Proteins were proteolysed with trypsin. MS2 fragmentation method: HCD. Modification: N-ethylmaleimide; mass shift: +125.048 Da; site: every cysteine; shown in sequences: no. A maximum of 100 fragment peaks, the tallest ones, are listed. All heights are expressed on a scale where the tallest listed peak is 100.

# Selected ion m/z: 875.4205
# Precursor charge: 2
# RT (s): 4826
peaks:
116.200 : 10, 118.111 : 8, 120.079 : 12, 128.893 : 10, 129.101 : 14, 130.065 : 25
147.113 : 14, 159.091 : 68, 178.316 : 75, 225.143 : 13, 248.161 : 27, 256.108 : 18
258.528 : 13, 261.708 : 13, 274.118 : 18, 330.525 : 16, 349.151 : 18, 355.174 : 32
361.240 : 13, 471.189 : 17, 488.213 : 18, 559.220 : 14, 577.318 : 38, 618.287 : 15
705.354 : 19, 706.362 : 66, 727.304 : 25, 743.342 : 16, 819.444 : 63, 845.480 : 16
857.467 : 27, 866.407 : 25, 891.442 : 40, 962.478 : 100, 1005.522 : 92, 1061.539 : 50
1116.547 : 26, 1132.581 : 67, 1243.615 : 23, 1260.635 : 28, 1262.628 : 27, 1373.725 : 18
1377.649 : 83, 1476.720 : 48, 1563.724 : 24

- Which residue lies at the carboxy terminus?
  K (lysine).

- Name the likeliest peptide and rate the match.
  WSVDEQWLESEITK, probability 99%

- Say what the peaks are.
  {"y1": 147.113, "y2": 248.161, "y3": 361.240, "y5": 577.318, "y6": 706.362, "y7": 819.444, "y8": 1005.522, "y10": 1262.628, "y11": 1377.649, "y12": 1476.720, "b2": 274.118, "b4": 488.213, "y1-H2O": 129.101, "y9-NH3": 1116.547, "b2-H2O": 256.108, "b3-H2O": 355.174, "b6-H2O": 727.304, "parent-H2O 2+": 866.407, "immonium W": 159.091}

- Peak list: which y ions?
  y1, y2, y3, y5, y6, y7, y8, y10, y11 and y12.

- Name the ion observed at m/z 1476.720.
  Assignment for m/z 1476.720: y12, i.e. the last 12 residues (VDEQWLESEITK), charge 1+.

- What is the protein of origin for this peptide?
  RHTO0S23e00210g1_1 (RHTO0S_23e00210g, A0A061BGL7, Rhodotorula toruloides), residues 96 to 109 (not unique: other genes encoding it, 1).